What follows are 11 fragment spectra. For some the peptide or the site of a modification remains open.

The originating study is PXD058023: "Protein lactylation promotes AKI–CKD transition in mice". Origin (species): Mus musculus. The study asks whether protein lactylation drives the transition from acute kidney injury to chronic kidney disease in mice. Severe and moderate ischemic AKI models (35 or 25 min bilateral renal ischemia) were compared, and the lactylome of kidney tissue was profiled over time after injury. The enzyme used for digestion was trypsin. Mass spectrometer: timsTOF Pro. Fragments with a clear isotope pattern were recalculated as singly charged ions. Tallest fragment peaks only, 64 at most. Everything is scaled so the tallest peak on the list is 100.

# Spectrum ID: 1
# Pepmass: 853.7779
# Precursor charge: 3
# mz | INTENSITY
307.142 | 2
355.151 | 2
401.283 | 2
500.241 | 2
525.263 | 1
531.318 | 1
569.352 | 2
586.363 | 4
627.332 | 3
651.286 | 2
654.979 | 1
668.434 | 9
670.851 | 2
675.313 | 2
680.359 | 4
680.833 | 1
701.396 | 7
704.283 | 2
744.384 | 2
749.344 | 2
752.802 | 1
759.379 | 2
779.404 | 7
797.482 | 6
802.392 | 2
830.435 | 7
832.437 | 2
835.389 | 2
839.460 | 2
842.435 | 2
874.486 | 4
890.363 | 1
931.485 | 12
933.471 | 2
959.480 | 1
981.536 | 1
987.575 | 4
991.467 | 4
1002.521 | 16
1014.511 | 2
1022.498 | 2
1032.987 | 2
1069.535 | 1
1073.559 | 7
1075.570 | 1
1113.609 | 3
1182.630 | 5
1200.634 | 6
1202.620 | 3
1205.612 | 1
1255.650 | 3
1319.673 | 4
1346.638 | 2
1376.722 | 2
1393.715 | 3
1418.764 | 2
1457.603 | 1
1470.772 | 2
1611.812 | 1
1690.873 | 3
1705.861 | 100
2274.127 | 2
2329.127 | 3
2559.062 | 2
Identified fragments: 401.283 = y3, 586.363 = y5, 627.332 = b12-H2O^2+, 668.434 = b6, 670.851 = b13-H2O^2+, 680.359 = y13^2+, 701.396 = y6, 759.379 = y21^3+, 779.404 = b15^2+, 797.482 = b7, 830.435 = y7, 931.485 = y8, 1002.521 = y9, 1014.511 = b9, 1022.498 = y20-H2O^2+, 1073.559 = y10, 1113.609 = b10, 1182.630 = b11-H2O, 1200.634 = b11, 1611.812 = b16-NH3, 2329.127 = y22-H2O
Candidate peptides:
1) LVAK[hydroxyisobutyryl]AVEGC[Carbamidomethyl]VSASQAATEDGQLLR (75%)

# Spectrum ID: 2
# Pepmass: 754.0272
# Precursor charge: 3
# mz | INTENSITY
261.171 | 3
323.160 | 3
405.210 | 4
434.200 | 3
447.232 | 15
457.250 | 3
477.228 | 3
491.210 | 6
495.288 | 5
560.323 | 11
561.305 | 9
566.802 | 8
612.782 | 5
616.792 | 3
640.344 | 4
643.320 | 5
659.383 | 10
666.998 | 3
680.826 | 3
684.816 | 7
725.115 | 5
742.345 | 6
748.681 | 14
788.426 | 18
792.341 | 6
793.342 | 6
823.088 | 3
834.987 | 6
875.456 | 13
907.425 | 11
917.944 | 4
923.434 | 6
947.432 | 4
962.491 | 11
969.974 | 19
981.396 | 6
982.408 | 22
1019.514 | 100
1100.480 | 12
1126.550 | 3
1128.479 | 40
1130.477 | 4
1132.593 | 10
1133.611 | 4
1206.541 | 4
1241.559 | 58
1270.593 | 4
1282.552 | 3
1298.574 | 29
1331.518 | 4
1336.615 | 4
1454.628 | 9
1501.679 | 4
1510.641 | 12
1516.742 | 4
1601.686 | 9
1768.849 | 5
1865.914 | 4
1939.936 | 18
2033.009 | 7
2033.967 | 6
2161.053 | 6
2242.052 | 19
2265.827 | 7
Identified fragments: 405.210 = int(FLGS), 447.232 = y3, 491.210 = b7^2+, 560.323 = y4, 566.802 = y10^2+, 612.782 = b9-NH3^2+, 640.344 = y11^2+, 659.383 = y5, 788.426 = y6, 792.341 = b13-H2O^2+, 875.456 = y7, 907.425 = b15^2+, 962.491 = y8, 981.396 = b7, 1019.514 = y9, 1100.480 = a8, 1128.479 = b8, 1132.593 = y10, 1241.559 = b9, 1270.593 = a10, 1298.574 = b10, 1454.628 = b12-H2O, 1601.686 = b13
Candidate peptides:
1) DPK[hydroxyisobutyryl]HC[Carbamidomethyl]QEFLGSSEVINWK (85%)
Modified residues: hydroxyisobutyrylation on K3 and carbamidomethylation on C5
Calculated monoisotopic mass: 2259.0630 Da
Intensity explained: 60%
Protein's organism: Mus musculus
Residues whose order the peaks leave open: D1-E7, N16-K18

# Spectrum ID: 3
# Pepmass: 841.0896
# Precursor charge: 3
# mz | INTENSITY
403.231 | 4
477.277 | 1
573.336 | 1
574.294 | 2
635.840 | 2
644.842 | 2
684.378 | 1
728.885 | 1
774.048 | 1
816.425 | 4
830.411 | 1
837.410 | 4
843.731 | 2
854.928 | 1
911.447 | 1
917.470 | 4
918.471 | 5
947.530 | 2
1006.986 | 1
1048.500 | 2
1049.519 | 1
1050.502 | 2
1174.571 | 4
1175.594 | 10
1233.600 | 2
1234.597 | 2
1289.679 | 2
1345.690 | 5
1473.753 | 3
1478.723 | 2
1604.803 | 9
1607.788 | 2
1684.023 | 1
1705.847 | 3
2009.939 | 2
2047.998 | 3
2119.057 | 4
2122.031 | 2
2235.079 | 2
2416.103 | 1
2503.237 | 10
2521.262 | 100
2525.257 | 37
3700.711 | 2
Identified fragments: 403.231 = y3, 573.336 = y5, 635.840 = b10-H2O^2+, 644.842 = b10^2+, 684.378 = y6-NH3, 816.425 = y7, 830.411 = b7, 837.410 = y14-H2O^2+, 917.470 = y8, 1048.500 = y9, 1174.571 = y20-NH3^2+, 1175.594 = b9, 1233.600 = y11, 1234.597 = y11 isotope, 1345.690 = b11, 1473.753 = b12, 1604.803 = b13, 1705.847 = b14, 2009.939 = y17, 2047.998 = b17, 2119.057 = b18, 2521.262 = p
Candidate peptides:
1) REILGTC[Carbamidomethyl]K[hydroxyisobutyryl]MLGQMTDQVADLR (90%)
Modified residues: carbamidomethylation on C7 and hydroxyisobutyrylation on K8
Calculated monoisotopic mass: 2520.2498 Da
Intensity explained: 68%
Protein's organism: Mus musculus
Residues whose order the peaks leave open: R1-L4, G5-C7, K8-M9, D15-Q16, D19-R21

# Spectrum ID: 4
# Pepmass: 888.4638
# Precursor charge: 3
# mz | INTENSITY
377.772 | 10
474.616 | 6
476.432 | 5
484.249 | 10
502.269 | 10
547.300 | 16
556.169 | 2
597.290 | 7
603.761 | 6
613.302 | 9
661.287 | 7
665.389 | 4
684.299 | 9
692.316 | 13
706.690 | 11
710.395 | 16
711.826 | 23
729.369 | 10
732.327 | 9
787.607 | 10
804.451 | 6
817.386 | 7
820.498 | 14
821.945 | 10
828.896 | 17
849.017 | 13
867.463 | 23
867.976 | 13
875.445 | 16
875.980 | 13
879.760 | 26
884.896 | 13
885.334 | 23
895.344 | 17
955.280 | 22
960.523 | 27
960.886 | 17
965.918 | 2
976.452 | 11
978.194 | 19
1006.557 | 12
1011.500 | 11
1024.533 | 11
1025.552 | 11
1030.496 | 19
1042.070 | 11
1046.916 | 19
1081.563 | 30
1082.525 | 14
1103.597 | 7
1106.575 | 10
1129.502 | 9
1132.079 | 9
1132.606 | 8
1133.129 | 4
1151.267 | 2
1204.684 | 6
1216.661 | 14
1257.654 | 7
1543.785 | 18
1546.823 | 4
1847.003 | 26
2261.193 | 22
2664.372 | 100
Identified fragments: 502.269 = b5, 804.451 = y7, 817.386 = b8, 867.463 = y15^2+, 1081.563 = y19^2+, 1103.597 = y10, 1216.661 = y11, 1257.654 = y23-H2O^2+, 1543.785 = b14-NH3, 1847.003 = y16, 2261.193 = y20
Candidate peptides:
1) MTGLVDEAIDTK[hydroxyisobutyryl]SLLDASEEAIKK (35%)

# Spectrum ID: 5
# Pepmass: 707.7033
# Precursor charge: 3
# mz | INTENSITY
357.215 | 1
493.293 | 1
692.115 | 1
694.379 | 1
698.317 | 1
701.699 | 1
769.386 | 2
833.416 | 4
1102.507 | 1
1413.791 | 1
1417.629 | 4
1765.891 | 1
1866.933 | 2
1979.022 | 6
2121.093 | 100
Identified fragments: 357.215 = b4, 701.699 = p-H2O^3+, 833.416 = y12^2+, 1102.507 = y7, 1979.022 = y15, 2121.093 = p
Candidate peptides:
1) AAITVEHLAIK[hydroxyisobutyryl]C[Carbamidomethyl]HWTER (35%)

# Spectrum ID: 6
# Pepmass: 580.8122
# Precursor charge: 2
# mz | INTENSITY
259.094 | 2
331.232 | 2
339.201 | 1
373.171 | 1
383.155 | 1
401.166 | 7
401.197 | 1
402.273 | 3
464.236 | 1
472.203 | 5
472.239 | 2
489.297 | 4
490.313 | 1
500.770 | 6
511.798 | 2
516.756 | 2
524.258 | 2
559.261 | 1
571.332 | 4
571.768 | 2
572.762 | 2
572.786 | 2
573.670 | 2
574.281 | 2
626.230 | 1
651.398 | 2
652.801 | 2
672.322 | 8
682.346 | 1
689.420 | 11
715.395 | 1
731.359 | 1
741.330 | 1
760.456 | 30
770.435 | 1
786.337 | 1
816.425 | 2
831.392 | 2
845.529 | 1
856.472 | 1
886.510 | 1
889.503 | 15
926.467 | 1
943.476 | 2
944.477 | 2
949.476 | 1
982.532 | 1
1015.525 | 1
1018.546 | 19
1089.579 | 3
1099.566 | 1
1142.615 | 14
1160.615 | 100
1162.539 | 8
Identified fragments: 259.094 = int(EE), 331.232 = y3, 373.171 = a4, 383.155 = b4-H2O, 401.166 = b4, 402.273 = y4, 472.203 = b5, 472.239 = b9^2+, 489.297 = y5, 500.770 = y9-H2O^2+, 672.322 = b6, 689.420 = y6, 741.330 = b7-H2O, 760.456 = y7, 889.503 = y8, 943.476 = b9, 1018.546 = y9, 1089.579 = y10, 1160.615 = p
Candidate peptides:
1) AAEEAK[Lactyl]SAIAK (90%)
Modified residues: lactylation on K6
Calculated monoisotopic mass: 1159.6085 Da
Intensity explained: 75%
Protein's organism: Mus musculus
Residues whose order the peaks leave open: A10-K11

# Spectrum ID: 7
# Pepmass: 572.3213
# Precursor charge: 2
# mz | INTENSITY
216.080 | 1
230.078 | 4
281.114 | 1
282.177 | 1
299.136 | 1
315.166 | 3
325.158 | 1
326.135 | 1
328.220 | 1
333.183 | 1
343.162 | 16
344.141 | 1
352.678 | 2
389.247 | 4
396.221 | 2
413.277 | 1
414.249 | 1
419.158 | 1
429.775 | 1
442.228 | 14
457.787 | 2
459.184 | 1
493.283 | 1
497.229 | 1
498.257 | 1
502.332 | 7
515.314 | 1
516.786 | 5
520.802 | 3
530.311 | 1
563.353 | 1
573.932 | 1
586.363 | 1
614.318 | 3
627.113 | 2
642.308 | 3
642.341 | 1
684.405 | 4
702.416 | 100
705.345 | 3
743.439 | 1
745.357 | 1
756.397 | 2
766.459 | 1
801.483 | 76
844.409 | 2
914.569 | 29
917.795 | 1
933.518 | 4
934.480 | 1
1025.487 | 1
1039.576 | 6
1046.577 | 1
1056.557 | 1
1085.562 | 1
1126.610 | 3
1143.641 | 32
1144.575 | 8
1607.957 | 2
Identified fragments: 230.078 = b2, 315.166 = a3, 326.135 = b3-NH3, 343.162 = b3, 389.247 = y2, 442.228 = b4, 457.787 = y7^2+, 502.332 = y3, 614.318 = a6, 642.308 = b6, 684.405 = y5-H2O, 702.416 = y5, 801.483 = y6, 914.569 = y7, 1143.641 = p
Candidate peptides:
1) NDLVEALK[hydroxyisobutyryl]R (90%)
Modified residues: hydroxyisobutyrylation on K8
Calculated monoisotopic mass: 1142.6295 Da
Intensity explained: 79%
Residues whose order the peaks leave open: N1-D2, E5-A6, K8-R9

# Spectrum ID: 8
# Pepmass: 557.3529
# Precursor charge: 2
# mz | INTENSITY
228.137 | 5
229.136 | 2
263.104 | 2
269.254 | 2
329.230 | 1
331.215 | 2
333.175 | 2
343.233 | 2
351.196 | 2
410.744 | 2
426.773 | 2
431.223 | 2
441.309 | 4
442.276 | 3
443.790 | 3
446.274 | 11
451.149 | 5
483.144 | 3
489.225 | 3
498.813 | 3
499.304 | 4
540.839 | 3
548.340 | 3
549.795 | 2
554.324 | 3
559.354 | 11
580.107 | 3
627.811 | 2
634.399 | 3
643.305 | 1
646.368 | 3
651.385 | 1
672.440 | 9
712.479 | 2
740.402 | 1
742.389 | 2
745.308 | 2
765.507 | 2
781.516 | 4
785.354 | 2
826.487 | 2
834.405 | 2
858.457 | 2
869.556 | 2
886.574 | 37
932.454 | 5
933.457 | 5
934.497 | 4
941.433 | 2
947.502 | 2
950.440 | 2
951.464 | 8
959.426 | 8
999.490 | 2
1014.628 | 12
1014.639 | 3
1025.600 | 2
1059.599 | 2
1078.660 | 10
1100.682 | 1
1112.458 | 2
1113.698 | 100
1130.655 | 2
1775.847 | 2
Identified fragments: 228.137 = b2, 441.309 = int(K[hydroxyisobutyryl]IL), 443.790 = y6^2+, 446.274 = y3, 499.304 = y7-NH3^2+, 548.340 = p-H2O^2+, 559.354 = y4, 672.440 = y5, 781.516 = b6, 869.556 = y6-NH3, 886.574 = y6, 1014.639 = y7, 1113.698 = p
Candidate peptides:
1) VQK[hydroxyisobutyryl]ILIWK (90%)
Modified residues: hydroxyisobutyrylation on K3
Calculated monoisotopic mass: 1112.6958 Da
Intensity explained: 57%
Protein's organism: Mus musculus
Residues whose order the peaks leave open: W7-K8

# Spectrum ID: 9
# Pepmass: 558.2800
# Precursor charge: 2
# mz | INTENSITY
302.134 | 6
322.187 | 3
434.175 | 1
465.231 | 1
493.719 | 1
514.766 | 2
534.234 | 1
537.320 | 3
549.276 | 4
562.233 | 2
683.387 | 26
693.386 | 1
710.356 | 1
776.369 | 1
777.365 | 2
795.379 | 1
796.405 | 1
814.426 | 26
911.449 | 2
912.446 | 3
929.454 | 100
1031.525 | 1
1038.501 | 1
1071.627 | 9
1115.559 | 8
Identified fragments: 302.134 = b3, 322.187 = y2, 465.231 = y6^2+, 514.766 = y7^2+, 549.276 = p-H2O^2+, 562.233 = b5-H2O, 683.387 = y4, 776.369 = b6-H2O, 814.426 = y5, 911.449 = y6-H2O, 929.454 = y6, 1115.559 = p
Candidate peptides:
1) SVDMFK[hydroxyisobutyryl]FR (90%)
Modified residues: hydroxyisobutyrylation on K6
Calculated monoisotopic mass: 1114.5481 Da
Intensity explained: 87%
Protein's organism: Mus musculus
Residues whose order the peaks leave open: F5-K6, F7-R8

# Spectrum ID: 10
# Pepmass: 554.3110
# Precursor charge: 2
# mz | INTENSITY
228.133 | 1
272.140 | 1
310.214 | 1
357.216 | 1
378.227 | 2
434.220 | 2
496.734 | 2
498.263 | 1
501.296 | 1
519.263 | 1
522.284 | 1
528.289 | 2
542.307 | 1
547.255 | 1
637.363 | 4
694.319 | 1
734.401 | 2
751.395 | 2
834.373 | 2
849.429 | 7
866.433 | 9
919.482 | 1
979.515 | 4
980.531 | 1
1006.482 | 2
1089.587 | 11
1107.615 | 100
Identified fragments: 637.363 = y4, 866.433 = y6, 979.515 = y7, 1107.615 = p
Candidate peptides:
1) KLDNTK[hydroxyisobutyryl]FR (40%)

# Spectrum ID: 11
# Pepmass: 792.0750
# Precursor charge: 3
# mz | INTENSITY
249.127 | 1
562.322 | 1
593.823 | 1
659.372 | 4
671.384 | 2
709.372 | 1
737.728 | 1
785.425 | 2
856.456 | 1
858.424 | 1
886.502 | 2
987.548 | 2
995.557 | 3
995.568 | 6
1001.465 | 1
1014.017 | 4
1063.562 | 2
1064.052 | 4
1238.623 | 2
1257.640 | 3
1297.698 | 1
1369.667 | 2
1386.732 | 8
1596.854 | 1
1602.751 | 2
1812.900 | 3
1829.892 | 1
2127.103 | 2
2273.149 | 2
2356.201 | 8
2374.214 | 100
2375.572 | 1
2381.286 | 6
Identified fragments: 249.127 = b2, 562.322 = b4, 659.372 = y6, 709.372 = y18^3+, 858.424 = b14^2+, 886.502 = y8, 987.548 = y9, 1001.465 = b17^2+, 1014.017 = y17^2+, 1063.562 = y18^2+, 1238.623 = b10-H2O, 1369.667 = b11-H2O, 1602.751 = b13, 1812.900 = y16, 1829.892 = b15, 2273.149 = y19, 2374.214 = p
Candidate peptides:
1) TFVK[hydroxyisobutyryl]NIHDQSMTNINDGLLK (90%)
Modified residues: hydroxyisobutyrylation on K4
Calculated monoisotopic mass: 2373.1998 Da
Intensity explained: 73%
Protein's organism: Mus musculus
Residues whose order the peaks leave open: N5-M11, D16-G17, L18-K20